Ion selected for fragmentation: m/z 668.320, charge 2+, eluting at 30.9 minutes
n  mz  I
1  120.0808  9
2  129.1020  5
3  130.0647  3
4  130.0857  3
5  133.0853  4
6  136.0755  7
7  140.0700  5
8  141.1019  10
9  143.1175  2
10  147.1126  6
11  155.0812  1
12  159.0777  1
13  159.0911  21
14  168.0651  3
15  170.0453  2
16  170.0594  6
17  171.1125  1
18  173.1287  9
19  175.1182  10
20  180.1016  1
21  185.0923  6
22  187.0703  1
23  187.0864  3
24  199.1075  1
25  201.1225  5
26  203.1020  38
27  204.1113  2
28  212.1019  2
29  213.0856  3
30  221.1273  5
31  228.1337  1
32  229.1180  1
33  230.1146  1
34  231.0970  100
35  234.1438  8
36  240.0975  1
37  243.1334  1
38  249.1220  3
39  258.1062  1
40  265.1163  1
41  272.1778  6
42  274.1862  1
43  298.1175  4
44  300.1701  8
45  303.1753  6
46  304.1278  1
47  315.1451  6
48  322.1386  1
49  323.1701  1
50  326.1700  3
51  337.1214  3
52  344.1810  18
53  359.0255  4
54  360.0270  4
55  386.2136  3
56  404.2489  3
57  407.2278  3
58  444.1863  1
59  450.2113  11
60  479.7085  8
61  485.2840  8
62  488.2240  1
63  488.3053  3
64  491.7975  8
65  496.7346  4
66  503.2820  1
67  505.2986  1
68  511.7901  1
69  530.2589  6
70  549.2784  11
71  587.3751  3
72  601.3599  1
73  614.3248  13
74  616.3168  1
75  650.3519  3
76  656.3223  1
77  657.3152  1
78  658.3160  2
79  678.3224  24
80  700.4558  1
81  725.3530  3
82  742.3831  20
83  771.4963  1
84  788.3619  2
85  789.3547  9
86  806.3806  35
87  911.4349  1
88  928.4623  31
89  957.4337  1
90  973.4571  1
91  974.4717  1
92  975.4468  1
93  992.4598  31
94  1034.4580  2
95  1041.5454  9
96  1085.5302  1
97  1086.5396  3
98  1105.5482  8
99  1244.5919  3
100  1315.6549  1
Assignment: TEIWQEVM(+15.99)QR
ID confidence: 99%
Close rivals: none in contention
Calculated mass: 1334.6289 Da
Matched intensity: 69%
Species: Homo sapiens
Interpreted peaks:
mz,ion
175.12,y1
303.18,y2
450.21,y3
549.28,y4
678.32,y5
806.38,y6
992.46,y7
496.73,y7²⁺
1105.55,y8
231.10,b2
344.18,b3
530.26,b4
658.32,b5
386.21,y3-CH4SO
485.28,y4-CH4SO
614.32,y5-CH4SO
742.38,y6-CH4SO
789.35,y6-NH3
928.46,y7-CH4SO
488.22,y7-NH3²⁺
1041.55,y8-CH4SO
213.09,b2-H2O
326.17,b3-H2O
203.10,a2
201.12,int. EV-CO
229.12,int. EV
230.11,int. QE-CO
240.10,int. QE-H2O
243.13,int. EI
258.11,int. QE
300.17,int. IW
315.15,int. WQ
444.19,int. WQE
159.09,Imm-W

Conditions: The sample comes from Homo sapiens. Fragmentation mode: HCD.